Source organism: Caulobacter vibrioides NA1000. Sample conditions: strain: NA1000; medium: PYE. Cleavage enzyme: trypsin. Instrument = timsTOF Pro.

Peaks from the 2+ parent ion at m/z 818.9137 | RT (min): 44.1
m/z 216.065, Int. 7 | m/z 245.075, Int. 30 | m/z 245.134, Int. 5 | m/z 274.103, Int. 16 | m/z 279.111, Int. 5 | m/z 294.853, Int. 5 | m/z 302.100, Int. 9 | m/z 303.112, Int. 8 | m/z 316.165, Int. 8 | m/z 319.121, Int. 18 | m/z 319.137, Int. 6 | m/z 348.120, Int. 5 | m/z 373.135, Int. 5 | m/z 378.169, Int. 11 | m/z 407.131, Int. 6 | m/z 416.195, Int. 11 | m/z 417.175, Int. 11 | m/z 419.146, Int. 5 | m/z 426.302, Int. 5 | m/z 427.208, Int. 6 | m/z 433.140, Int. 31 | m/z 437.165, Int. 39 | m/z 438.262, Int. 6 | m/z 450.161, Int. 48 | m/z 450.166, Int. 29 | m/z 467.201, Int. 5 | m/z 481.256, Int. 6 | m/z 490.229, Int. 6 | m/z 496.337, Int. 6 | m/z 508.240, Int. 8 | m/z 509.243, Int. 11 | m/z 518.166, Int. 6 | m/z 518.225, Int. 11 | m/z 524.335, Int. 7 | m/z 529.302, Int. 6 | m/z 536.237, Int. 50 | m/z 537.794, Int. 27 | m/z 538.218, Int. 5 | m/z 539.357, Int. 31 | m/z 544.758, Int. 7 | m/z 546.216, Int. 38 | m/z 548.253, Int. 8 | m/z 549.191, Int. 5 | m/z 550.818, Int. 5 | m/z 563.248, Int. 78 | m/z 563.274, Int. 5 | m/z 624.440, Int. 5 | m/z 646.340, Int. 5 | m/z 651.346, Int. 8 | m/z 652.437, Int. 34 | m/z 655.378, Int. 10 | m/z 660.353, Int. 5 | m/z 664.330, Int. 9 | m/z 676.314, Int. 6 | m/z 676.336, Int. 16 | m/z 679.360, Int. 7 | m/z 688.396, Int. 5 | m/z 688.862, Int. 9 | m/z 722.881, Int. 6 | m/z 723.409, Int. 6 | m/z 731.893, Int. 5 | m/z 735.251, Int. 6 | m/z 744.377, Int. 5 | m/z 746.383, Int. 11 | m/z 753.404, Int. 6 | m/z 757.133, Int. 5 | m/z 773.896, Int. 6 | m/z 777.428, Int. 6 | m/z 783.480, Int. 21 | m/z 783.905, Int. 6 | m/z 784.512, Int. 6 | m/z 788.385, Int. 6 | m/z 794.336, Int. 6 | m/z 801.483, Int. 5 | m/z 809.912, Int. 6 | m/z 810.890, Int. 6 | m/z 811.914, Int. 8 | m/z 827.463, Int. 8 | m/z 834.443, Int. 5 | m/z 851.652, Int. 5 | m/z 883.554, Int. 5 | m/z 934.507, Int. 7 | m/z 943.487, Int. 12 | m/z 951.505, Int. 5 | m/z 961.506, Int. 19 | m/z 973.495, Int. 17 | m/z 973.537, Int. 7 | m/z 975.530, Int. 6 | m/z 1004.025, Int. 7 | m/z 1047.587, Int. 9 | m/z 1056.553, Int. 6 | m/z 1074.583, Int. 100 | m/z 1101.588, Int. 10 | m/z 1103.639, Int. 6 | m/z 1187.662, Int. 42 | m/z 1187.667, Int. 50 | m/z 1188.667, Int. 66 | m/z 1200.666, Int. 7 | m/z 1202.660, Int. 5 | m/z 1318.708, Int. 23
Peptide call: SADYVKPSLILMGNE, probability 0.99
Precursor mass error: -3.0 ppm; Share of listed intensity explained: 58%; Cleavages seen: 8 of 14; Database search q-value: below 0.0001; Organism: Caulobacter vibrioides; Neutral mass: 1635.813 Da; Specificity: one end was not made by the enzyme; Residues whose order the peaks leave open: S1-D3, P7-L9, G13-E15
Peak labels: y2-NH3 = 245.075, int. LM = 245.134, b3 = 274.103, y3-NH3 = 302.100, int. MGN = 303.112, y3 = 319.121, int. DYV = 378.169, b8-NH3 2+ = 416.195, y4-NH3 = 433.140, b4 = 437.165, y4 = 450.166, b9 2+ = 481.256, a5 = 508.240, b5-H2O = 518.225, b5 = 536.237, b10 2+ = 537.794, y5-NH3 = 546.216, y5 = 563.248, b12-NH3 2+ = 651.346, b6 = 664.330, y6 = 676.336, b13-H2O 2+ = 679.360, precursor-H2O 2+ = 809.912, b9-H2O = 943.487, b9 = 961.506, y9 = 973.495, b10-H2O = 1056.553, b10 = 1074.583, y10 = 1101.588, b11 = 1187.667, b11 isotope = 1188.667, y11 = 1200.666, b12 = 1318.708